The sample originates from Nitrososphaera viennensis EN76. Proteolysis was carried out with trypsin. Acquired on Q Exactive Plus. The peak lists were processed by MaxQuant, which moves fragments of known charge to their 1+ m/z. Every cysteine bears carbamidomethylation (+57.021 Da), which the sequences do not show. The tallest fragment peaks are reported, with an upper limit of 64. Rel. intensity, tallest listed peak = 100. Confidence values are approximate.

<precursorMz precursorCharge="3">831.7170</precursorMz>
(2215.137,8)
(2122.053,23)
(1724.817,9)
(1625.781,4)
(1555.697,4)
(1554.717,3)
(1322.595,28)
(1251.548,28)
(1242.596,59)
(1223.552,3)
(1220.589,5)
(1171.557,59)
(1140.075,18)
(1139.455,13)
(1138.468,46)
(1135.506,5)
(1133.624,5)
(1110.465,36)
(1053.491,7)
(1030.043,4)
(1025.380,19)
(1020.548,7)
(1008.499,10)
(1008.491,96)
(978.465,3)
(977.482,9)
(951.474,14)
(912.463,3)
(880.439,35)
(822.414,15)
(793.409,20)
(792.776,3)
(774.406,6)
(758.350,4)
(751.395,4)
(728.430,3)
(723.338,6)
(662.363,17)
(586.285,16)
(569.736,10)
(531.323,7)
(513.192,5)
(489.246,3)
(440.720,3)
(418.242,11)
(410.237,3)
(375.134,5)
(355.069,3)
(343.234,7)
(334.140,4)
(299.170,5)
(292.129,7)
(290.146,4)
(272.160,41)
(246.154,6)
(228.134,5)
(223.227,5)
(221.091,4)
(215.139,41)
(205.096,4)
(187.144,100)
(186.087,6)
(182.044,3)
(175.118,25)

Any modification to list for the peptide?
No.

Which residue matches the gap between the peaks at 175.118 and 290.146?
The residue matching the gap of 115.028 is aspartate (D), residue mass 115.027.

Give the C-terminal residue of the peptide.
Arginine, i.e. R.

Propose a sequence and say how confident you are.
1) FGEMERDCLIAYGASMMLKDR (prob. 0.99)

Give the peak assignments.
y11: 1242.596
y10: 1171.557
b9: 1138.468
a9: 1110.465
y7: 880.439
b11: 1322.595
b10: 1251.548
y1: 175.118
y6: 793.409
b8: 1025.380
y5: 662.363
y10²⁺: 586.285
y8: 951.474
y3: 418.242
b9²⁺: 569.736
y9: 1008.499
y4: 531.323
int(AYG): 292.129
b8²⁺: 513.192
y2: 290.146
b2: 205.096
int(YG): 221.091
b3: 334.140
a10: 1223.552
y7²⁺: 440.720

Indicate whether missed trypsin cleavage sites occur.
2, on the C-terminal side of R6 and K19.